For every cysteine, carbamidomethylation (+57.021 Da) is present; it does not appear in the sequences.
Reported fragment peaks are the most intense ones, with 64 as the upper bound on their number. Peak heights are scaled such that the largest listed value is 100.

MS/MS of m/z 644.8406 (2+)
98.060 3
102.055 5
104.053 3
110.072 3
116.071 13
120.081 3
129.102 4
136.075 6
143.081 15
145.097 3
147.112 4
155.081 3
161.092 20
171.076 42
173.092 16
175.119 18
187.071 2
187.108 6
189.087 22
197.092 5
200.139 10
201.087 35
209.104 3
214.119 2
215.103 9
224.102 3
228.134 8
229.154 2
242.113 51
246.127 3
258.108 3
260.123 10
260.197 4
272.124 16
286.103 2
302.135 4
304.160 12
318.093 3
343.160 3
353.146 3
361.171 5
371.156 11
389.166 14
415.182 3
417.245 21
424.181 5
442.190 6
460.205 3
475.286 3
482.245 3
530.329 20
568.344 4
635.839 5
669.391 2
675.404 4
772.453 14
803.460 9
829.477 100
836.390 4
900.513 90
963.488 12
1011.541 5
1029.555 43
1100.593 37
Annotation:
ion	m/z
imm. E	102.055
int TA-CO	145.097
int TA-H2O	155.081
a2	161.092
b2-H2O	171.076
int TA	173.092
y1	175.119
int GE	187.071
b2	189.087
int AE	201.087
b3-H2O	242.113
int EAG	258.108
b3	260.123
int AEA	272.124
int TAE	302.135
y2	304.160
a4	361.171
b4-H2O	371.156
b4	389.166
y3	417.245
b5-H2O	442.190
b5	460.205
y4	530.329
precursor-H2O^2	635.839
y6	772.453
y7	829.477
y8	900.513
y9-H2O	1011.541
y9	1029.555
y10	1100.593
Top candidate: STAEAGELLLER 99%
Mods: none | Theoretical neutral mass: 1287.6670 Da | Error: -0.3 ppm | Share of listed intensity explained: 79% | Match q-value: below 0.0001 | Neutral mass: 1287.667 Da | Residues whose order the peaks leave open: S1-T2, E7-L8
Another precursor seems to contribute: DVLCGASIINTK, 2+, precursor 645.84. Ions: y1 147.112, b2 215.103, y4 475.286, y6 675.404, y8 803.460, y9 963.488

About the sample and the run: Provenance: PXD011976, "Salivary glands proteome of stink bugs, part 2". The material is from Nezara viridula. The sample: material: salivary glands; sex and stage: mature female; extract: soluble protein extract, trypsin digest. Proteolysis was carried out with trypsin. The data come from Q Exactive Plus.